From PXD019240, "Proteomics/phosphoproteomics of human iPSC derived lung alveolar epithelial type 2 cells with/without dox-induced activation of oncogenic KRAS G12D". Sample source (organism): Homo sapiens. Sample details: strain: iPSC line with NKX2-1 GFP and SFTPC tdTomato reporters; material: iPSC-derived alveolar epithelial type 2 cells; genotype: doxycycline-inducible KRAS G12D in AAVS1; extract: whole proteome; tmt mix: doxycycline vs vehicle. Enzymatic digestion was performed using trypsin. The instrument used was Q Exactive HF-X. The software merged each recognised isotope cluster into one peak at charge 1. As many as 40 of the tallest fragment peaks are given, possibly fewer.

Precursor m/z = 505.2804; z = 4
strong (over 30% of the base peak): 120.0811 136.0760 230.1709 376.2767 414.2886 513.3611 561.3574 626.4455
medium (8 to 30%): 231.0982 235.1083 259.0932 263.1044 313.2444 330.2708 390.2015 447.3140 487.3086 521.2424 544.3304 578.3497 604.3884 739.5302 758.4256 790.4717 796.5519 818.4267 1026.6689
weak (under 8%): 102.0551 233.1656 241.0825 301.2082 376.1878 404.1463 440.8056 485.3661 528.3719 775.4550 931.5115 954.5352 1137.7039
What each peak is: 376.2767 y1, 447.3140 y2, 561.3574 y3, 259.0932 b2, 544.3304 y3-NH3, 790.4717 y5-NH3, 241.0825 b2-H2O, 404.1463 b3-H2O, 818.4267 b5-H2O, 931.5115 b6-H2O, 102.0551 a1, 231.0982 a2, 235.1083 internal-FD-CO, 263.1044 internal-FD, 376.1878 internal-LFD, 528.3719 internal-GK[TMT6plex]L, 578.3497 internal-YGK[TMT6plex], 120.0811 immonium F, 136.0760 immonium Y, 230.1709 whole tag
Possible peptides:
#1 EEYGK[TMT6plex]LFDFVNAK[TMT6plex], probability 0.90
Calculated mass: 2017.0926 Da | Explained intensity: 66% | From protein: FACT complex subunit SSRP1 (SSRP1, Q08945) | Organism: Homo sapiens | Residues the ladder does not order: Y3-V10